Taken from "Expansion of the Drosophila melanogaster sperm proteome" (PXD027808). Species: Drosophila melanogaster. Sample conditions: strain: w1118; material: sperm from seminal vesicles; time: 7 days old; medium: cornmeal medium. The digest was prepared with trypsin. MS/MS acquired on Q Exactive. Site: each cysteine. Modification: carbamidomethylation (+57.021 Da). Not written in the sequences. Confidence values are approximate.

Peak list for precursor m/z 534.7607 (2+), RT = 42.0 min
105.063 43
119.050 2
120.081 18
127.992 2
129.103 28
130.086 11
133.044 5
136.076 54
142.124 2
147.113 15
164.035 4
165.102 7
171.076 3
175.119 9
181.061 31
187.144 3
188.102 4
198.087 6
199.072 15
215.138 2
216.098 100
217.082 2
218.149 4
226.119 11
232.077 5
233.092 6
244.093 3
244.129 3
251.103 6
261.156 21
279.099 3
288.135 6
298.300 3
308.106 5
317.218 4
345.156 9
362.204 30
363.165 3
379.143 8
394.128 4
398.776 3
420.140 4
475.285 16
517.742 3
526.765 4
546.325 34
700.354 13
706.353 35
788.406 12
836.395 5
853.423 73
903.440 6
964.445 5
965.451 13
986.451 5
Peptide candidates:
* SQFCALTNK, very high, 99%
Modified residues: only the fixed ones | Chemical formula: C45H73N13O15S | Theoretical neutral mass: 1067.5070 Da | Precursor error: -0.1 ppm | Protein match: LP24076p (nis, Q9VQ22) | Taxon: Drosophila melanogaster | Observed mass: 1067.507 Da
Assigned peaks:
- 147.11: y(1)+ +K
- 261.16: y(2)+ +N
- 362.20: y(3)+ +T
- 475.29: y(4)+ +L
- 546.33: y(5)+ +A
- 706.35: y(6)+ +C
- 853.42: y(7)+ +F
- 216.10: b(2)+ +SQ
- 363.17: b(3)+ +F
- 129.10: y(1)-H2O+
- 130.09: y(1)-NH3+
- 244.13: y(2)-NH3+
- 836.40: y(7)-NH3+
- 964.45: y(8)-NH3+
- 198.09: b(2)-H2O+
- 199.07: b(2)-NH3+
- 345.16: b(3)-H2O+
- 188.10: a(2)+
- 187.14: int. LT-CO
- 215.14: int. LT
- 232.08: int. CA
- 308.11: int. FC
- 379.14: int. FCA
- 120.08: Imm-F
- 133.04: Imm-C(cam)